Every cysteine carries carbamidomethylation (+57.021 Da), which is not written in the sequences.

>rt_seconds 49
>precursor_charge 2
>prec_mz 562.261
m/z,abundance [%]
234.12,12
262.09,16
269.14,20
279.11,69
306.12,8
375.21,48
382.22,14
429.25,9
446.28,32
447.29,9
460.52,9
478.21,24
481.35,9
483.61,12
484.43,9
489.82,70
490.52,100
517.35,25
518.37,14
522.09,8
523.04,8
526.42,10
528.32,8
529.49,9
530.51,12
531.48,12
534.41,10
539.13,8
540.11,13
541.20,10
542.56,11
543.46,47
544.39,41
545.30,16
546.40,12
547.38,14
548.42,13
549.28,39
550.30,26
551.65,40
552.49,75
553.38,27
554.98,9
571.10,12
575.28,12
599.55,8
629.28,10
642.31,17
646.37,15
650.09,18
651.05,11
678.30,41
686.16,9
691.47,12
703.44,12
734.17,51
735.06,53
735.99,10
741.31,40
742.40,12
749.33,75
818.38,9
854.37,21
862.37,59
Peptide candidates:
1. NFLAEAGDMR [confident, 99%]
Elemental formula: C47H74N14O16S; Monoisotopic mass: 1122.5128 Da; Intensity explained: 29%; Observed mass: 1122.507 Da
Fragment annotation:
  234.12 a2
  262.09 b2
  306.12 y2
  375.21 b3
  429.25 b4-NH3
  446.28 b4
  447.29 b4 M+1
  478.21 y4
  549.28 y5
  575.28 b5
  629.28 b6-NH3
  646.37 b6
  678.30 y6
  703.44 b7
  749.33 y7
  818.38 b8
  862.37 y8

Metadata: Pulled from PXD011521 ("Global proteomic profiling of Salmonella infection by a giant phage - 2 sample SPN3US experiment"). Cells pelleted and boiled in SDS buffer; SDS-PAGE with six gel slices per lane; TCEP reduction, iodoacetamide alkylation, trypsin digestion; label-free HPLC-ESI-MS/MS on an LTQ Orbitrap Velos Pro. The peptides come from proteins digested with trypsin. Instrument: LTQ Orbitrap Velos. Fragments were measured at unit resolution, so match them within 0.5 m/z.